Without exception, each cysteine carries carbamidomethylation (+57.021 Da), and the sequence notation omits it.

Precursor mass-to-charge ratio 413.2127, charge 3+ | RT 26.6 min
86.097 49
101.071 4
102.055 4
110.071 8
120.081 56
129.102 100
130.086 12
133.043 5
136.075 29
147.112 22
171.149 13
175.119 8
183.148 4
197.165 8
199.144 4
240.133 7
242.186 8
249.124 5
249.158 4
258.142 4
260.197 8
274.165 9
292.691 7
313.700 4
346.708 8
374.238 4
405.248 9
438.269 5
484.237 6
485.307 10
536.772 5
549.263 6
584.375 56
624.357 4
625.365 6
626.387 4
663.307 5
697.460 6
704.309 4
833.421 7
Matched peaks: y1 +K (147.112); y2 +L (260.197); y4 +CE (549.263); y5 +N (663.307); y7 +GI (833.421); y1-H2O (129.102); y1-NH3 (130.086); y2-H2O (242.186); y9-H2O^2+ (536.772); a2 (249.124); imm. L/I (86.097); imm. E (102.055); imm. F (120.081); imm. C(cam) (133.043)
Leading candidate: FEKGINCELK, probability 99%
Modifications: only the fixed ones
Molecular formula: C54H88N14O17S
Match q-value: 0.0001
Measured neutral mass: 1236.616 Da
Order not shown by the fragments: F1-K3, G4-I5, C7-E8

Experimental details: Sample species: Nasonia vitripennis. The sample was digested using trypsin. Measurements were performed with Q Exactive HF as the instrument.